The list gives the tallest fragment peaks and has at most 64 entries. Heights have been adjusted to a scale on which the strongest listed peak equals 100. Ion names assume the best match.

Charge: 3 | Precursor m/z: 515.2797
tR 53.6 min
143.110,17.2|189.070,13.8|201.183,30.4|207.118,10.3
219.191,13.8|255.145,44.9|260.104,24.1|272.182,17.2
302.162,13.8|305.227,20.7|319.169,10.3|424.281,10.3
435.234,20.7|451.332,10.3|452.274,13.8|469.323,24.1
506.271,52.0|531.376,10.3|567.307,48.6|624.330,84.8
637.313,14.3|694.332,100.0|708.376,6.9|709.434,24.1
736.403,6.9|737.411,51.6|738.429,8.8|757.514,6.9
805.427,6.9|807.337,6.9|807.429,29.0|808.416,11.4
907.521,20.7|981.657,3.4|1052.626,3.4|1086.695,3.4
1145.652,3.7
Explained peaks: 435.234 (y3); 506.271 (y4); 637.313 (y5); 694.332 (y6); 567.307 (b2); 624.330 (b3); 737.411 (b4); 907.521 (b6); 255.145 (y2-NH3); 424.281 (a1); 189.070 (internal-GM); 260.104 (internal-GMA)
First choice: [iTRAQ8plex]-FDGILGMAYPR
Conf.: 0.99
Calculated monoisotopic mass: 1542.8171 Da; Precursor mass error: +0.1 ppm; Matched intensity: 61%; Protein match: Cathepsin D (CTSD, P07339); Residues: 195-205; Measured neutral mass: 1542.817 Da; Residues the ladder does not order: F1-D2, Y9-R11

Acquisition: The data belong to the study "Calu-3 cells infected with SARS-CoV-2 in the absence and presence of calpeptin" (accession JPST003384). Biological source: Homo sapiens. Proteins were subjected to digestion with trypsin. The data come from TripleTOF 5600.